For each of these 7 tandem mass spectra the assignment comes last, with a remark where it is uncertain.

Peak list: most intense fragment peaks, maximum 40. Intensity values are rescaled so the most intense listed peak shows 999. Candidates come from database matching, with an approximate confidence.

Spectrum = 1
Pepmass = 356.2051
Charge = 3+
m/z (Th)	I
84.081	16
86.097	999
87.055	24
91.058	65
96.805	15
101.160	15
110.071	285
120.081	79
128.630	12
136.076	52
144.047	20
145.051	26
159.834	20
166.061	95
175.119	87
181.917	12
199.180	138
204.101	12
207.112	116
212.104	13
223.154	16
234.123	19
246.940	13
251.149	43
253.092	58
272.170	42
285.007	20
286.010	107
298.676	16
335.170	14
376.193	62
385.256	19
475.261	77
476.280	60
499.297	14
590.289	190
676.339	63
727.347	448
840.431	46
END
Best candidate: LLLHDK(+57.02)DR
Match probability: 50%
Other candidates: LLLHDKD(+57.02)R (25%)
Positional isomers that this scan does not fully resolve.
Identified fragments (top candidate):
86.097 Imm-L/I
727.347 y5
110.071 Imm-H
590.289 y4
199.180 a2
175.119 y1
475.261 y3
253.092 internal HD
840.431 y6
251.149 internal LH
223.154 internal LH-CO

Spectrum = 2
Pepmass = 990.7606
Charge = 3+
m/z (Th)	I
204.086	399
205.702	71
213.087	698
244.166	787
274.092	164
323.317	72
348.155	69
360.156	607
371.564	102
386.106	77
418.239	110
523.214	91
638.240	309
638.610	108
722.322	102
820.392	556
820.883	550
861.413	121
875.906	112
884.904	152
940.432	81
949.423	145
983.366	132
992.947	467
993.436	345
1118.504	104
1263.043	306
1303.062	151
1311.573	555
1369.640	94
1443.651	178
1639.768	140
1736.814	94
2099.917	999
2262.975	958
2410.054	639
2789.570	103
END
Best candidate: unknown

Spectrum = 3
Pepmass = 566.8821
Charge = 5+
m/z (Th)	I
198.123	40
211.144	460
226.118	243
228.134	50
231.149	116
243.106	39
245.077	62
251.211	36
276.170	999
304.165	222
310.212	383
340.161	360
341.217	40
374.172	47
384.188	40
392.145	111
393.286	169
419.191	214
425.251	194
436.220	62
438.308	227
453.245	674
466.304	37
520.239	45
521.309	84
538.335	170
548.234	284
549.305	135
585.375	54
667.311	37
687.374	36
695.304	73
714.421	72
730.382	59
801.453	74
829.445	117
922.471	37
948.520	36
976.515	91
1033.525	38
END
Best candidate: unknown

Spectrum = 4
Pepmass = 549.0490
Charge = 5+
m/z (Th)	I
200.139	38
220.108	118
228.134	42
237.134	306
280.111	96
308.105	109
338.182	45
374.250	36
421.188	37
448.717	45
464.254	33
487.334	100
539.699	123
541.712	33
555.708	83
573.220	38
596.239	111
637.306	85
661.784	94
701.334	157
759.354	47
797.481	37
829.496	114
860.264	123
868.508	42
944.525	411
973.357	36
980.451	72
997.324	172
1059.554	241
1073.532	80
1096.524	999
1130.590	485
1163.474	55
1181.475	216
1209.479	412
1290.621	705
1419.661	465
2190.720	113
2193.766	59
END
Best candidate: none found

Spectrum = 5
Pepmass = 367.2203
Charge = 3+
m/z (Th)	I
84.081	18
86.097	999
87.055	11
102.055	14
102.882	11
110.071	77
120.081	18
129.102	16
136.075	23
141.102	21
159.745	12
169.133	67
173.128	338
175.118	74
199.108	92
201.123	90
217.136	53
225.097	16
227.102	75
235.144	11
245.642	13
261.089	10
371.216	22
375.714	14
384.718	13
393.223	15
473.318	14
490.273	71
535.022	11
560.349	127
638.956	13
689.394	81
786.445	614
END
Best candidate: ISLPESLK(+57.02)R
Match probability: 75%
Identified fragments:
86.097 Imm-L/I
786.445 y6
173.128 a2
560.349 y4
199.108 internal PE-CO
201.123 b2
689.394 y5
227.102 internal PE
175.118 y1
473.318 y3
102.055 Imm-E
384.718 y6-H2O++

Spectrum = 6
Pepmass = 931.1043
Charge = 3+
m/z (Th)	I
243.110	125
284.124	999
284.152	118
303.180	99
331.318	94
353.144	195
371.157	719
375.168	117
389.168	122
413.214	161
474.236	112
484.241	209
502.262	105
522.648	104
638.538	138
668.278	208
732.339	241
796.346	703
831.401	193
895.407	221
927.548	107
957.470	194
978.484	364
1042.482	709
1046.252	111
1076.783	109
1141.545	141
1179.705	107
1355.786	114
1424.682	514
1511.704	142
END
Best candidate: ESATITC(+57.02)LVTGFSPADVFVQW(+31.99)M(+15.99)QR
Match probability: 40%
Identified fragments:
284.124 internal PAD
371.157 b4-H2O
1042.482 y7
796.346 y5
1424.682 y11
978.484 y7-CH4SO
895.407 y6
484.241 b5-H2O
668.278 y4
957.470 b9-H2O
1511.704 y12
1141.545 y8
389.168 b4
303.180 y2

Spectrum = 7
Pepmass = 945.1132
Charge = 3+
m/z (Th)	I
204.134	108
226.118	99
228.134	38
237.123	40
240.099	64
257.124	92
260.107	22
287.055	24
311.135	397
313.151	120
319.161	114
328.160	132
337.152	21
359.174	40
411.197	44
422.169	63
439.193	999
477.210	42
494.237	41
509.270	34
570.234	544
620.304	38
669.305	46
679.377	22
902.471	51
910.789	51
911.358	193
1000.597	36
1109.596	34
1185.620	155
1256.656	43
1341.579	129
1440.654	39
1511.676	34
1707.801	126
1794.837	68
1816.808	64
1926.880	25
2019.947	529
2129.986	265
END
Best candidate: QAQQMVQPQSPVAVSQSKPGC(+57.02)YDN(+0.98)GK
Match probability: 85%
Explained intensity: 83%
Identified fragments:
439.193 b4-NH3
570.234 b5-NH3
2019.947 y19
311.135 b3-NH3
2129.986 y20-H2O
911.358 y8
328.160 b3
1341.579 y12
1707.801 y16
313.151 internal PQS
319.161 y3
204.134 y2
226.118 internal QP
257.124 internal QQ
1794.837 y17
669.305 b6-NH3
359.174 internal QMV
1440.654 y13
228.134 internal VQ
1511.676 y14
509.270 internal PQSPV
260.107 internal QM

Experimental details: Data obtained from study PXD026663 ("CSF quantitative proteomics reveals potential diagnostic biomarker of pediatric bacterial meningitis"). The sample originates from Homo sapiens. Proteins were digested with trypsin. Instrument: Q Exactive. Fragment peaks have been charge-reduced to 1+ wherever their charge could be determined.